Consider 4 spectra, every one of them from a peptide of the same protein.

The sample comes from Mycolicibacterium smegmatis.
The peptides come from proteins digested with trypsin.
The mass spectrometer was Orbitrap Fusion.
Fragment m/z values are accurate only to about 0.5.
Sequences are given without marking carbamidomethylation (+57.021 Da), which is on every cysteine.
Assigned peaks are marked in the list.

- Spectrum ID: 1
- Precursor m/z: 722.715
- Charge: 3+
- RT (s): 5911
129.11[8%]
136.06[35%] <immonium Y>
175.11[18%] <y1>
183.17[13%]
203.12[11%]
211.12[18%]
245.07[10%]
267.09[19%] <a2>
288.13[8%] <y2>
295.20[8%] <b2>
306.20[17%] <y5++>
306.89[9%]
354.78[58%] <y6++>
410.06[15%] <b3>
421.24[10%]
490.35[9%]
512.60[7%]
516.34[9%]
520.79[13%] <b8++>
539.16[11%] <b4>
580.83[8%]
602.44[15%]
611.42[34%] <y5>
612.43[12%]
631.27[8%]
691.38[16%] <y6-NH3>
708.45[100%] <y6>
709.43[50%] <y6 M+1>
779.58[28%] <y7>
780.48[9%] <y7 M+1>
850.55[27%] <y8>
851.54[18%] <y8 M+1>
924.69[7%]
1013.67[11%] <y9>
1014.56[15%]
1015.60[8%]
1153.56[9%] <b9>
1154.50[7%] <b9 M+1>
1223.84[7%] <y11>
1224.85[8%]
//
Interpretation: M[Oxidation]FDEFKEPLYAAPPLLLR 0.99

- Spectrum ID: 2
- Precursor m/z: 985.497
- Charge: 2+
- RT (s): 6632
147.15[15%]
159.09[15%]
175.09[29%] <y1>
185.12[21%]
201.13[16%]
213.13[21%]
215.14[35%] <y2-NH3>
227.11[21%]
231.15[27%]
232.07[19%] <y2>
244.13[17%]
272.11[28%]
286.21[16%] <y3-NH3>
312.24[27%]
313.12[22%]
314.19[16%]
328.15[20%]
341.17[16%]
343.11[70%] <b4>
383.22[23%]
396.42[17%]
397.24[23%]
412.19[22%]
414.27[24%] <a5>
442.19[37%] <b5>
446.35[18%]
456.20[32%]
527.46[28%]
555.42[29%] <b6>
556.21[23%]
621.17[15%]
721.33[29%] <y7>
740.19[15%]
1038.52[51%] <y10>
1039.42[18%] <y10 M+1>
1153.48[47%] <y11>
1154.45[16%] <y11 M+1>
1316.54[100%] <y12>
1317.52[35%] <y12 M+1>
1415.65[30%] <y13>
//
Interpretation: AGVDVLVYDTTDAFVTAGR 0.99

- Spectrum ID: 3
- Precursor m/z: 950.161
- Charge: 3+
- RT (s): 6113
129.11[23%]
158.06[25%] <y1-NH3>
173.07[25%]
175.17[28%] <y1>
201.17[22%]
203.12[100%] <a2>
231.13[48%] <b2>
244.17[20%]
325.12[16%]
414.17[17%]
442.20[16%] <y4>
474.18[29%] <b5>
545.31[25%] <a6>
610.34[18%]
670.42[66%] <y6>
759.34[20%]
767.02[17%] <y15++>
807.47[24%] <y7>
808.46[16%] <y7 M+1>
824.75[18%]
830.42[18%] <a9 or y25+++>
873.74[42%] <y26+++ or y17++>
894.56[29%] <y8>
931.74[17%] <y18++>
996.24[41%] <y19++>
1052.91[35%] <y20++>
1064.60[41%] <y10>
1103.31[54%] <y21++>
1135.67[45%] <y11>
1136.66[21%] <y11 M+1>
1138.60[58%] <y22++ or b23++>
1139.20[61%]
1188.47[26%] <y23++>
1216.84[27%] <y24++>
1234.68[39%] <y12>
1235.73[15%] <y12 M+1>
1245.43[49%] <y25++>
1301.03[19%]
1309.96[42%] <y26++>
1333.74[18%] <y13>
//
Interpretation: MVEGGVATIEDVDKAVVAGLSHPMGPLR 0.99

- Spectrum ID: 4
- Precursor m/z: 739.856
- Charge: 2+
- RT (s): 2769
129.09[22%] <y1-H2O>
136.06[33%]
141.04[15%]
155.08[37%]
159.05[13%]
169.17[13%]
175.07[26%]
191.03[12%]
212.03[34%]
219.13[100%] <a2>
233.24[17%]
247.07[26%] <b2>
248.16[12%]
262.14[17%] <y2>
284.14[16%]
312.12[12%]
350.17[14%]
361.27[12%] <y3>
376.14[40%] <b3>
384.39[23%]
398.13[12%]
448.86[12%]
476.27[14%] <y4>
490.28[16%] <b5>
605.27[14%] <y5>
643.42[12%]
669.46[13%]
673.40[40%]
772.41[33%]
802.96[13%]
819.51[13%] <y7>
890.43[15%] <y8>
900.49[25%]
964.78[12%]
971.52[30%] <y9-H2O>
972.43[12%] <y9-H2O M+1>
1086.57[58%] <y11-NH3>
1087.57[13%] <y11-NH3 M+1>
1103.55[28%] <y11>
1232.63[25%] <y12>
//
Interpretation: M[Oxidation]VEGGVATIEDVDK 0.99

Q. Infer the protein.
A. 3-hydroxybutyryl-CoA dehydrogenase FadB2 (fadB2, I7F734).

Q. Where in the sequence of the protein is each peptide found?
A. AGVDVLVYDTTDAFVTAGR (27-45), MVEGGVATIEDVDK (207-220), MVEGGVATIEDVDKAVVAGLSHPMGPLR (207-234), MFDEFKEPLYAAPPLLLR (251-268).

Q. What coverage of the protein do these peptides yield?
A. 65 out of 286 residues (23%).